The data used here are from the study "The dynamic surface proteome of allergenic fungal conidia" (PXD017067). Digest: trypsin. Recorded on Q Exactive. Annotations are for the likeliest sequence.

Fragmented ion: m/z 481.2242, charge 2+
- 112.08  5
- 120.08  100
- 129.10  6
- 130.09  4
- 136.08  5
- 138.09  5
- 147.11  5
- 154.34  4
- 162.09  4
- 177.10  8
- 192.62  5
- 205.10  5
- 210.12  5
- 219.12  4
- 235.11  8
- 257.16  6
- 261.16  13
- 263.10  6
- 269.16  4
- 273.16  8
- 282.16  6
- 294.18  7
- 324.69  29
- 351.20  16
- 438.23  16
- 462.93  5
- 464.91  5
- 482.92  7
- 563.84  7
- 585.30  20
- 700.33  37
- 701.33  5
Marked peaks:
147.11  y1 +K
294.18  y2 +F
351.20  y3 +G
438.23  y4 +S
585.30  y5 +F
700.33  y6 +D
129.10  y1-18
130.09  y1-17
177.10  GF-28 internal
205.10  GF internal
235.11  FS internal
263.10  FD internal
120.08  imm. F
Putative peptide: GGFDFSGFK, near certain
Mods: none
Molecular formula: C46H60N10O13
Calculated monoisotopic mass: 960.4341 Da
Error: -0.3 ppm
Matched intensity: 64%
Cleavages seen: 6 of 8
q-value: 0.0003
Source protein: Extracellular serine-threonine rich protein (AFUA_3G13110, Q4WYI0)
Protein positions: 60-68
Observed mass: 960.434 Da
Order not shown by the fragments: G1-F3